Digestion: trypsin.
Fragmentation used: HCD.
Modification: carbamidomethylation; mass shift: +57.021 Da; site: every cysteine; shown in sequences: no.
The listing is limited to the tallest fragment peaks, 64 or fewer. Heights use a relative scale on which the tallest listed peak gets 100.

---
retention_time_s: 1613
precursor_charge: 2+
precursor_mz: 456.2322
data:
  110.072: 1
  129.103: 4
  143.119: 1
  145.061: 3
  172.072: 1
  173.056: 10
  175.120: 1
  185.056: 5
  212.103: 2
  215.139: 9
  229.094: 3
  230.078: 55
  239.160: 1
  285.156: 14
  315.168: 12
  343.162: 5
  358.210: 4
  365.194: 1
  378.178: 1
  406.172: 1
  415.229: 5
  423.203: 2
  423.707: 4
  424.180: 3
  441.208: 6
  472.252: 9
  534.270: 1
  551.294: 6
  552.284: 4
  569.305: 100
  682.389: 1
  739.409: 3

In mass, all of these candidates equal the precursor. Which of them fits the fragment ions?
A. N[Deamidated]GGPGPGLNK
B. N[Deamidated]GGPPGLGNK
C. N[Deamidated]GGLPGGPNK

Answer C: N[Deamidated]GGLPGGPNK. Matched b and y ions: 4 for A, 5 for B and 10 for C.

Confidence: confident, 99%
Interpreted peaks:
m/z 569.305: y6+
m/z 230.078: b3+
m/z 285.156: y6++
m/z 315.168: a4+
m/z 173.056: b2+
m/z 472.252: y5+
m/z 415.229: y4+
m/z 343.162: b4+
m/z 129.103: y1-H2O+
m/z 358.210: y3+
m/z 552.284: y6-NH3+
m/z 739.409: y8+
m/z 145.061: a2+
m/z 212.103: int(PN)
m/z 682.389: y7+